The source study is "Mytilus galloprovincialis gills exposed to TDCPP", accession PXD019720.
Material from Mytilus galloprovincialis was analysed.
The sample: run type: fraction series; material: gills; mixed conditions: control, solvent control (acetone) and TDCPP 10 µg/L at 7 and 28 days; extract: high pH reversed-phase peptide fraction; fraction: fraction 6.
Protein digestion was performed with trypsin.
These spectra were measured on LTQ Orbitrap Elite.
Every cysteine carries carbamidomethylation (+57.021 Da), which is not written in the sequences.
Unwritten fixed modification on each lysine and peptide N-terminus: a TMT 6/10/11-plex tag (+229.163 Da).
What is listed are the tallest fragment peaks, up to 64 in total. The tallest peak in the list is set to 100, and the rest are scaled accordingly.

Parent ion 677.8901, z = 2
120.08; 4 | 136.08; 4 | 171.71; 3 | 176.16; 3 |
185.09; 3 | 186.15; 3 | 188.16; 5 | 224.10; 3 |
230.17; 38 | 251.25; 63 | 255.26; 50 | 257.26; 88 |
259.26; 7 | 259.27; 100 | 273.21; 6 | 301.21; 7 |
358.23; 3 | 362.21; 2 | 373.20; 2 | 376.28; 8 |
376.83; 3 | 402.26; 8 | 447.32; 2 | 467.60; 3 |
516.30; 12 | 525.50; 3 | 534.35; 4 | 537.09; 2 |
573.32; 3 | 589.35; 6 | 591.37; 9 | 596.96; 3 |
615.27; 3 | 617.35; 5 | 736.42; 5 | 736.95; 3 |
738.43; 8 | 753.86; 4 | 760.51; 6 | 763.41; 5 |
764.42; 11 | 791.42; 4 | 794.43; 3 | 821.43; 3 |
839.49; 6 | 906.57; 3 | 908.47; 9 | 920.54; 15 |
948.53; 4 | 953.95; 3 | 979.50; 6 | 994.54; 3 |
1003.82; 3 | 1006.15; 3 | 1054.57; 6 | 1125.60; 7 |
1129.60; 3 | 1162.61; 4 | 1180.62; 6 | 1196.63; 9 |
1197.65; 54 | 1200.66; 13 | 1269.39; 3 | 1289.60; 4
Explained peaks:
- 120.08: F immonium
- 230.17: intact tag
- 273.21: a1+
- 301.21: b1+
- 376.28: y1+
- 402.26: b2+
- 447.32: y2+
- 516.30: b3+
- 534.35: y3+
- 589.35: a4+
- 591.37: y4+
- 617.35: b4+
- 736.42: a5+
- 738.43: y5+
- 764.42: b5+
- 821.43: b6+
- 839.49: y6+
- 908.47: b7+
- 979.50: b8+
- 1054.57: y8+
Match: ATNTFGSAK (0.99)
Formula: C54[13C]8H101N13[15N]2O18
Precursor error: -0.1 ppm
Explained intensity: 24%
Bonds covered: 8 of 8
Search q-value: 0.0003
Protein's organism: Mytilus galloprovincialis